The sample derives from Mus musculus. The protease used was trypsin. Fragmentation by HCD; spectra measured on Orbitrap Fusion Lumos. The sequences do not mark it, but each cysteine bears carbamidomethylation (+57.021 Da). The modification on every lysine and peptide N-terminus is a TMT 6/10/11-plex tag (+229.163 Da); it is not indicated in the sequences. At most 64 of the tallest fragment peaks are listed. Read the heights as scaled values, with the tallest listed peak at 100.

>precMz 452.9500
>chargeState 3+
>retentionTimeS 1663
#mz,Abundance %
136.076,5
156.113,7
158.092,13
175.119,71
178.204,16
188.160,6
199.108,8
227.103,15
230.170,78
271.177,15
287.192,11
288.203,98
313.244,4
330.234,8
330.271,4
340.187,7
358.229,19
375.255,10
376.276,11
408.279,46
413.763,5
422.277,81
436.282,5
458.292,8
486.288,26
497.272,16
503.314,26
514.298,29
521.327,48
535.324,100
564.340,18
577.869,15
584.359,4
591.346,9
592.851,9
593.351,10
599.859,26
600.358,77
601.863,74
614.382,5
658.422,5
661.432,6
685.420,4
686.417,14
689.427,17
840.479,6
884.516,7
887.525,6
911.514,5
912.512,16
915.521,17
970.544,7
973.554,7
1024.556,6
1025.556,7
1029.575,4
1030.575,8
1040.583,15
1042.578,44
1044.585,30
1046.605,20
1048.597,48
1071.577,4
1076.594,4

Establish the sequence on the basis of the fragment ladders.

Precursor m/z = 452.9500, charge = 3+, neutral mass = 1355.828 Da.

y series, C-terminal residue first, counted from water plus a proton (19.018):
y1 175.119: +156.101 = R
y2 288.203: +113.084 = L/I
y4 514.298: +226.095 = a gap, perhaps E + P
Last y ion to whole peptide (MH+): 842.54 = an unread stretch

b ladder, starting at 1.007 for a proton, read from the N-terminus:
b1 287.192: +286.185 = G with the terminal +229.16
b2 358.229: +71.037 = A
b3 486.288: +128.059 = Q

b 486.288 plus y 514.298 differs from the neutral mass plus two protons by 357.26 = K(+229.16)

These steps get as far as GAQK[226.095 Da]LR, leaving the gaps open. L is written for L/I.

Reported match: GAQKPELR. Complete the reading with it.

PE weighs 226.095, for the gap of 226.095.
Its calculated mass is 1355.829 Da, and the precursor gives 1355.828.

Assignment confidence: firm, 99%
Interpreted peaks: y1-17 = 158.092, y1 = 175.119, tag ion = 230.170, y2-17 = 271.177, b1 = 287.192, y2 = 288.203, a2 = 330.234, internal PEL = 340.187, b2 = 358.229, b4-17^2+ = 413.763, b4^2+ = 422.277, y5^2+ = 436.282, a3 = 458.292, b3 = 486.288, y4-17 = 497.272, y4 = 514.298, b6^2+ = 535.324, internal KPE = 584.359